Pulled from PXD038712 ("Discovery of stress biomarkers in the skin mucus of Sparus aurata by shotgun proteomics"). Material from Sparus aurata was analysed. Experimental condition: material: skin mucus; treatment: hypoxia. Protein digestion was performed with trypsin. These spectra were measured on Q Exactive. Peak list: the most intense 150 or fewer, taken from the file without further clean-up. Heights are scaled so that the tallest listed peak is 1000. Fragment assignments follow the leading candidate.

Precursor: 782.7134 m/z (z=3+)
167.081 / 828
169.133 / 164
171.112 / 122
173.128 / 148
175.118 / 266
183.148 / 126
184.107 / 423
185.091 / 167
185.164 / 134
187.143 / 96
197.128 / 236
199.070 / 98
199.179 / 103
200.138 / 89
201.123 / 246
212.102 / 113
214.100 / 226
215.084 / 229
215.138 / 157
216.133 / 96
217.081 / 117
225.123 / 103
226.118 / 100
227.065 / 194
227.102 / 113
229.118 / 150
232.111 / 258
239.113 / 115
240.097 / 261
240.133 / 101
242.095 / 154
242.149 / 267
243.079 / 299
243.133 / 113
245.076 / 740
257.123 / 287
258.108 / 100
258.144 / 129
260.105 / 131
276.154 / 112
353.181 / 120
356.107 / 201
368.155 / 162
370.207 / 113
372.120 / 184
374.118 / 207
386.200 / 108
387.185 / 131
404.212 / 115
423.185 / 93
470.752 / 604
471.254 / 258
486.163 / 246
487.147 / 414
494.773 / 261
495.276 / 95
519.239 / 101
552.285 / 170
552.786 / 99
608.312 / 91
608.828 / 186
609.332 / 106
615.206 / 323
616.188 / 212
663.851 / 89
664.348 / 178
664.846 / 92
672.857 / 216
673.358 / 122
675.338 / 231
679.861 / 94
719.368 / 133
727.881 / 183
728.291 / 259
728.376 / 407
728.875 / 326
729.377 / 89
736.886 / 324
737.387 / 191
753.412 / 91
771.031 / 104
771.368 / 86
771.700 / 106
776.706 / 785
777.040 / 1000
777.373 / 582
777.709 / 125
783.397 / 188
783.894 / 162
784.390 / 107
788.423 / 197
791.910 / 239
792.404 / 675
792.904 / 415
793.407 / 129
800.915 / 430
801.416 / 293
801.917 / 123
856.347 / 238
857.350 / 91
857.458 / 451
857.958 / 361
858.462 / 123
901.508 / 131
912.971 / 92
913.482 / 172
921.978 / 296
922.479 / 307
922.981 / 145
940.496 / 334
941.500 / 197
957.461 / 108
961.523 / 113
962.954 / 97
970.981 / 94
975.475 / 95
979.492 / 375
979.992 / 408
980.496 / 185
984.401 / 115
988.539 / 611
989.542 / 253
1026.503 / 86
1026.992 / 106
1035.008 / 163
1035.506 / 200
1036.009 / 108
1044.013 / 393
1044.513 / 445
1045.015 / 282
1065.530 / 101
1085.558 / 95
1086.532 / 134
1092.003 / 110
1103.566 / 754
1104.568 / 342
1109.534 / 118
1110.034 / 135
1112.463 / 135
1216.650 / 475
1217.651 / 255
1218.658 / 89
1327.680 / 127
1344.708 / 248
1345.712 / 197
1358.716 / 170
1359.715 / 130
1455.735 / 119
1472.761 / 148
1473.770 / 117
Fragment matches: y2 +EK at 276.15, y3 +Q at 404.21, y4 +D at 519.24, y5 +R at 675.34, y6 +L at 788.42, y7 +L at 901.51, y8 +S at 988.54, y8(2+) at 494.77, y9 +D at 1103.57, y9(2+) at 552.29, y10 +I at 1216.65, y10(2+) at 608.83, y11 +Q at 1344.71, y11(2+) at 672.86, y12 +Q at 1472.76, y12(2+) at 736.89, y13(2+) +Q at 800.92, y14(2+) +L at 857.46, y15(2+) +E at 921.98, y16(2+) +D at 979.49, y17(2+) +E at 1044.01, y18(2+) +M at 1109.53, b2 +QM at 260.11, y2-H2O at 258.14, y3-H2O at 386.20, y3-NH3 at 387.19, y9-H2O at 1085.56, y9-NH3 at 1086.53, y11-NH3 at 1327.68, y11-H2O(2+) at 663.85, y11-NH3(2+) at 664.35, y12-NH3 at 1455.74, y12-H2O(2+) at 727.88, y12-NH3(2+) at 728.38, y13-H2O(2+) at 791.91, y13-NH3(2+) at 792.40, y15-H2O(2+) at 912.97, y16-NH3(2+) at 970.98, y17-H2O(2+) at 1035.01, b2-H2O at 242.10, b2-NH3 at 243.08, b3-NH3 at 372.12, b4-H2O at 486.16, b4-NH3 at 487.15, b5-H2O at 615.21, b5-NH3 at 616.19, b6-H2O at 728.29, b7-H2O at 856.35, b8-H2O at 984.40, b9-H2O at 1112.46, b16-H2O(2+) at 962.95, b17-H2O(2+) at 1026.99, b18-NH3(2+) at 1092.00, a2 at 232.11, p-H2O(3+) at 776.71, int. SL-CO at 173.13, int. SL at 201.12, int. EL-CO at 215.14, int. ED-CO at 217.08, int. EL-H2O at 225.12, int. ED-H2O at 227.07, int. ID at 229.12, int. QE-H2O at 240.10, int. LQ at 242.15, int. EL at 243.13, int. ED at 245.08, int. QQ at 257.12, int. QE at 258.11, int. EDE-H2O at 356.11, int. LQQ at 370.21, int. EDE at 374.12, y8(2+)+i at 495.28, y9(2+)+i at 552.79, y10(2+)+i at 609.33, y11-NH3(2+)+i at 664.85, y11(2+)+i at 673.36, y12-NH3(2+)+i at 728.88, y12-NH3(2+)+2i at 729.38, y12(2+)+i at 737.39, p-H2O(3+)+i at 777.04, p-H2O(3+)+2i at 777.37, p-H2O(3+)+3i at 777.71, y13-NH3(2+)+i at 792.90, y13-NH3(2+)+2i at 793.41, y13(2+)+i at 801.42, y13(2+)+2i at 801.92, b7-H2O+i at 857.35, y14(2+)+i at 857.96, y14(2+)+2i at 858.46, y15(2+)+i at 922.48, y15(2+)+2i at 922.98, y16(2+)+i at 979.99, y16(2+)+2i at 980.50, y8+i at 989.54, y17-H2O(2+)+i at 1035.51, y17-H2O(2+)+2i at 1036.01, y17(2+)+i at 1044.51, y17(2+)+2i at 1045.02, y9+i at 1104.57, y18(2+)+i at 1110.03, y10+i at 1217.65, y10+2i at 1218.66, y11+i at 1345.71, y12+i at 1473.77
Call: QMEDELQQQIDSLLRDQEK
How sure: secure
Calculated mass: 2345.1169 Da
Precursor error: +0.6 ppm
Bond coverage: 17 of 18
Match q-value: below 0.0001
Source protein: Keratin, type II cytoskeletal 8 (LOC115577207, A0A671WU88)